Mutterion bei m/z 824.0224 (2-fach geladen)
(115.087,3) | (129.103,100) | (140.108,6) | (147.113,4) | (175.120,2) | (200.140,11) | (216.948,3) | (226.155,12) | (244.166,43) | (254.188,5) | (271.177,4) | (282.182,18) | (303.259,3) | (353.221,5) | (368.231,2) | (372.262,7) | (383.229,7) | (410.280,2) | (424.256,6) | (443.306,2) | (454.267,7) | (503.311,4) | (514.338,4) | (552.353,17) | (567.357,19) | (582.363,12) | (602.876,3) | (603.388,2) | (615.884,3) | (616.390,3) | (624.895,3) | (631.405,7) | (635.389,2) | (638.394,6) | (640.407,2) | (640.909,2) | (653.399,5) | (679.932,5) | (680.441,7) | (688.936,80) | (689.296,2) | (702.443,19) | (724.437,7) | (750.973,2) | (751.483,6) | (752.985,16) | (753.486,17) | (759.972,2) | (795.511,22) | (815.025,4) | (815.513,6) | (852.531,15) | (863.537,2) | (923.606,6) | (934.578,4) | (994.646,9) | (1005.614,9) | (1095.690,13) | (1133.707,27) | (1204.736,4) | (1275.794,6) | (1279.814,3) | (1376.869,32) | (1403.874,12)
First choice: not identified
Precursor neutral mass: 1646.030 Da

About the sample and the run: Sample origin: Homo sapiens. The proteins underwent trypsin digestion. The instrument was Q Exactive HF, and the fragmentation method was HCD.